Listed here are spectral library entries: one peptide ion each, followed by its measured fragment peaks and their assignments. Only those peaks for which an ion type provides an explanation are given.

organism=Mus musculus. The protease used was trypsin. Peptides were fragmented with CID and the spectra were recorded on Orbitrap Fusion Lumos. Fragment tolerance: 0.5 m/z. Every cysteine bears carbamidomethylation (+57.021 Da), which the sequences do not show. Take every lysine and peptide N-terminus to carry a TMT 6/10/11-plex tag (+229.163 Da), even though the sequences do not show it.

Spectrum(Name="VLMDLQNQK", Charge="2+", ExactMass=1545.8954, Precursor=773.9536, productMz=np.array([301.29, 329.26, 376.32, 442.39, 504.34, 573.43, 618.44, 688.45, 728.41, 746.48, 801.50, 859.54, 974.63, 1105.64, 1218.70]), I=np.array([18, 37, 47, 33, 26, 23, 30, 100, 21, 40, 18, 61, 35, 23, 22]), annotation=["a(1)+", "b(1)+", "y(1)+", "b(2)+", "y(2)+", "b(3)+", "y(3)+", "b(4)+", "y(4)-H2O+", "y(4)+", "b(5)+", "y(5)+", "y(6)+", "y(7)+", "y(8)+"])
Reliability: very high, 99%